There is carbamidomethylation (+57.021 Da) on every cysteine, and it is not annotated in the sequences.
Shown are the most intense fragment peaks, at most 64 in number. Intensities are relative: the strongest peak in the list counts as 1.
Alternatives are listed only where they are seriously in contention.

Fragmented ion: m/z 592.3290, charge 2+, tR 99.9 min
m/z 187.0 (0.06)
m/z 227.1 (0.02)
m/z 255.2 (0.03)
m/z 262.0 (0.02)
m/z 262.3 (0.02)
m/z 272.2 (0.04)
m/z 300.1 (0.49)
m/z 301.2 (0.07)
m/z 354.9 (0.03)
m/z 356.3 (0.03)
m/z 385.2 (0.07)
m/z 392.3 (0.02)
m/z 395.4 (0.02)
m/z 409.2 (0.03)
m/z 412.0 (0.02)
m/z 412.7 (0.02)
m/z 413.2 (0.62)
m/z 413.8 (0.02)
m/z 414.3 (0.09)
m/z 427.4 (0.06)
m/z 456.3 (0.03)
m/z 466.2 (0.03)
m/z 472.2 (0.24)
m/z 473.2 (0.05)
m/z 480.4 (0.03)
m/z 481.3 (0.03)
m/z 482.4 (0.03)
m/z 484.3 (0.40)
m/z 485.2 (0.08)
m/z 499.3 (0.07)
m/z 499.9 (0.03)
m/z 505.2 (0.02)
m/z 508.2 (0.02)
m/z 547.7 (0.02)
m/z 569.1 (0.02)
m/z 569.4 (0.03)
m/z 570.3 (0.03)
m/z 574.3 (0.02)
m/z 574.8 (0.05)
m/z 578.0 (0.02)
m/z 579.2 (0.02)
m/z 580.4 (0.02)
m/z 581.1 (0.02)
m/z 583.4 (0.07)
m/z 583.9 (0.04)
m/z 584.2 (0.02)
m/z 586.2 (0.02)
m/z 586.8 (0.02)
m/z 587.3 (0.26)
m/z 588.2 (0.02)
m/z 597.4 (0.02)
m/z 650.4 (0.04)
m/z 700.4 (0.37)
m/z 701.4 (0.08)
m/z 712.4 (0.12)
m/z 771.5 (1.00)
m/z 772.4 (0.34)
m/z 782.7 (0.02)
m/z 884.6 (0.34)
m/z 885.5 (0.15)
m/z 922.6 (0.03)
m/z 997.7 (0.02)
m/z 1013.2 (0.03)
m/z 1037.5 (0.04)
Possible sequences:
1) DALIALDPLDK [99%]
Modified residues: none; Molecular formula: C53H90N12O18; Error: -5.2 ppm; Cleavages seen: 8 of 10; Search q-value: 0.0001; Source protein: FAD-binding PCMH-type domain-containing protein (AB1Y20_008500, A0AB34ITA4); Position in protein: 312-322; Organism: Prymnesium parvum; Measured neutral mass: 1182.643 Da; Stretches of unproven order: D1-A2, P8-L9
Peak labels: 187.0 b2 | 262.0 y2 | 272.2 a3 | 300.1 b3 | 385.2 a4 | 413.2 b4 | 456.3 a5 | 466.2 b5-H2O | 472.2 y4 | 473.2 y4 isotope | 484.3 b5 | 485.2 b5 isotope | 499.3 y9++ | 583.4 p-H2O++ | 587.3 y5 | 588.2 y5 isotope | 597.4 b6 | 700.4 y6 | 701.4 y6 isotope | 712.4 b7 | 771.5 y7 | 772.4 y7 isotope | 884.6 y8 | 885.5 y8 isotope | 922.6 b9 | 1037.5 b10

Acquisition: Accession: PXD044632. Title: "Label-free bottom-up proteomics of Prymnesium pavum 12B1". Sampled organism(s): Prymnesium parvum. Lyophilized cells lysed in urea/SDS buffer, sonicated, reduced (DTT), alkylated (IAA), trypsin digested; nanoLC C18 (150 mm) 183-min gradient, Orbitrap Fusion positive mode, data-dependent HCD with ion-trap MS2. Sample details: strain: 12B1; material: lyophilized cell pellet; extract: tryptic peptides (urea/SDS lysate). The proteins had been digested by trypsin. The instrument was Orbitrap Fusion, and the fragmentation method was CID. MS2 resolution: low (0.5 m/z tolerance).